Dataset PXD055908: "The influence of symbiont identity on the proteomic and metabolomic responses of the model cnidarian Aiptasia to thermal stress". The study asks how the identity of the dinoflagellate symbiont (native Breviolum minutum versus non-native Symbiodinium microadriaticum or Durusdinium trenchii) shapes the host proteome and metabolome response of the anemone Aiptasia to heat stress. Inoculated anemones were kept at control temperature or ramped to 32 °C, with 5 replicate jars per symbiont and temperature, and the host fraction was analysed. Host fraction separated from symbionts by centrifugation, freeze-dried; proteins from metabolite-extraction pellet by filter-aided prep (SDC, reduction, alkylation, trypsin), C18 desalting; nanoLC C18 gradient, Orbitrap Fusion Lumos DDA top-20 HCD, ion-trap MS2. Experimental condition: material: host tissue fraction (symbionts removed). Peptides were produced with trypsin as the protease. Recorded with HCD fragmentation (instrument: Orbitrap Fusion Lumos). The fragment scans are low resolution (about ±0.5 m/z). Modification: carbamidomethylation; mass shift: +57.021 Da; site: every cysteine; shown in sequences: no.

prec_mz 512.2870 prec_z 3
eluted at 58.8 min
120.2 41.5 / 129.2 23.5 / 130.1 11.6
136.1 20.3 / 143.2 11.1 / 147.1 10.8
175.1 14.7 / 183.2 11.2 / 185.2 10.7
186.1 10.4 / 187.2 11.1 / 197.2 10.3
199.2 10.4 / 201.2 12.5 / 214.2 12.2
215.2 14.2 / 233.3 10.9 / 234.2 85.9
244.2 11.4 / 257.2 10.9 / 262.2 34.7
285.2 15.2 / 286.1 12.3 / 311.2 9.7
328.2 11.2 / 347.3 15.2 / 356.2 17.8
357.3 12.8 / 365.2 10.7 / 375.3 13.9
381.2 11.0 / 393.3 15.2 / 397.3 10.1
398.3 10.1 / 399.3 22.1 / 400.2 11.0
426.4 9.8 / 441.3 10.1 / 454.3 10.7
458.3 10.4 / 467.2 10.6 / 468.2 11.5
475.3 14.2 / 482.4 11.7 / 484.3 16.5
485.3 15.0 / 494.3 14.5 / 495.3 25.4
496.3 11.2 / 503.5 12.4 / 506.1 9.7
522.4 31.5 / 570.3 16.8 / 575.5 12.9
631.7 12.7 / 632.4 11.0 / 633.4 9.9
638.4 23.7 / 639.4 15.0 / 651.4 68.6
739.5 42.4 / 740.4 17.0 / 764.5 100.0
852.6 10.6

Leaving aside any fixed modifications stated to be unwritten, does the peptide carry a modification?
None.

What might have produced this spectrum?
1. VNAAVDILTYQISK (prob. 99%)

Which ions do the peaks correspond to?
147.1 y1 | 234.2 y2 | 347.3 y3 | 475.3 y4 | 638.4 y5 | 739.5 y6 | 852.6 y7 | 214.2 b2 | 285.2 b3 | 356.2 b4 | 570.3 b6 | 651.4 b12++ | 129.2 y1-H2O | 458.3 y4-NH3 | 197.2 b2-NH3 | 257.2 a3 | 328.2 a4 | 136.1 immonium Y | 740.4 y6 M+1

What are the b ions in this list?
b2, b3, b4, b6 and b12.

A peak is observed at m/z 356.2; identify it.
Ion b4 is the peak at m/z 356.2: the first 4 residues (VNAA), charge 1+.

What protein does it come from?
Uncharacterized protein (A0A913Y0K8), residues 164 to 177 (not unique: other genes encoding it, 1).

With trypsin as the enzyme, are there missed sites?
No missed cleavages.